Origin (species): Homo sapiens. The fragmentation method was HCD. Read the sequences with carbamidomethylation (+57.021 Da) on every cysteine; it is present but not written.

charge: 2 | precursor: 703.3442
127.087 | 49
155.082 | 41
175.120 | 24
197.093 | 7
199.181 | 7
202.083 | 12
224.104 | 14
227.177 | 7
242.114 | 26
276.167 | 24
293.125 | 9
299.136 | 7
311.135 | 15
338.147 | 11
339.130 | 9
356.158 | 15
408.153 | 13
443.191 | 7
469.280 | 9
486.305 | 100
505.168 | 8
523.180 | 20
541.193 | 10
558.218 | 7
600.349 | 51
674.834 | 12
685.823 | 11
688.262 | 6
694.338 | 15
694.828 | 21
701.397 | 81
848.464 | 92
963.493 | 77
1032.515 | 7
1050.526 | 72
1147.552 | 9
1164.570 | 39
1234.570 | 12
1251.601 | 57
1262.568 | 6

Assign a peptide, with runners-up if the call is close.
GPSNSDFTNPLTR
Chance of being right: 0.99

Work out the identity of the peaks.
127.087 (a2), 155.082 (b2), 175.120 (y1), 202.083 (internal SN), 224.104 (b3-H2O), 242.114 (b3), 276.167 (y2), 299.136 (internal PSN), 338.147 (b4-H2O), 339.130 (b4-NH3), 356.158 (b4), 443.191 (b5), 469.280 (y4-NH3), 486.305 (y4), 541.193 (b6-NH3), 558.218 (b6), 600.349 (y5), 674.834 (y12++), 688.262 (b7-NH3), 694.338 (precursor-H2O++), 694.828 (precursor-NH3++), 701.397 (y6), 848.464 (y7), 963.493 (y8), 1032.515 (y9-H2O), 1050.526 (y9), 1147.552 (y10-NH3), 1164.570 (y10), 1234.570 (y11-NH3), 1251.601 (y11)